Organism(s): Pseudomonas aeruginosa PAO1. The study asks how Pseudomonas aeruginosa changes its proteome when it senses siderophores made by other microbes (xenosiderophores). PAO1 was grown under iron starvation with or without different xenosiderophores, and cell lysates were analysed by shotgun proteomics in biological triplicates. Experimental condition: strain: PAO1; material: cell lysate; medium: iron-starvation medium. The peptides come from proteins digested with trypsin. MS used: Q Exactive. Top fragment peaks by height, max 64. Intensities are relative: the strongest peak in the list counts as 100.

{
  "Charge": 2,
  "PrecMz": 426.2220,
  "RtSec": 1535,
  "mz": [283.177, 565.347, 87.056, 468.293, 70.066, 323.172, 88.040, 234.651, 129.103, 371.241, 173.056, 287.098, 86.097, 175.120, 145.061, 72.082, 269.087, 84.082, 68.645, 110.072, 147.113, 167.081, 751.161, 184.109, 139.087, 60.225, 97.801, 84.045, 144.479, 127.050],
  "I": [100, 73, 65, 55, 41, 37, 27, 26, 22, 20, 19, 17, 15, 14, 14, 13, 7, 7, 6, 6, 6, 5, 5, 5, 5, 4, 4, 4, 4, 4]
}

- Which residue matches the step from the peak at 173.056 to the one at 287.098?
  The gap comes to 114.042. The residue that fits is asparagine (N), residue mass 114.043.

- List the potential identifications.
  DGNPPPVR
Assignment confidence: very high, 99%

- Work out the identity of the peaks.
  - 283.177: y5^2
- 565.347: y5
- 87.056: imm. N
- 468.293: y4
- 70.066: imm. P
- 88.040: a1
- 234.651: y4^2
- 371.241: y3
- 173.056: b2
- 287.098: b3
- 175.120: y1
- 145.061: a2
- 72.082: imm. V
- 269.087: b3-H2O

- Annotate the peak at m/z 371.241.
  At m/z 371.241: y3, corresponding to the last 3 residues (PVR), charge 1+.

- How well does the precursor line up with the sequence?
  The theoretical m/z is 426.2221, which gives an error of -0.3 ppm.

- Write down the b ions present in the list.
  b2 and b3.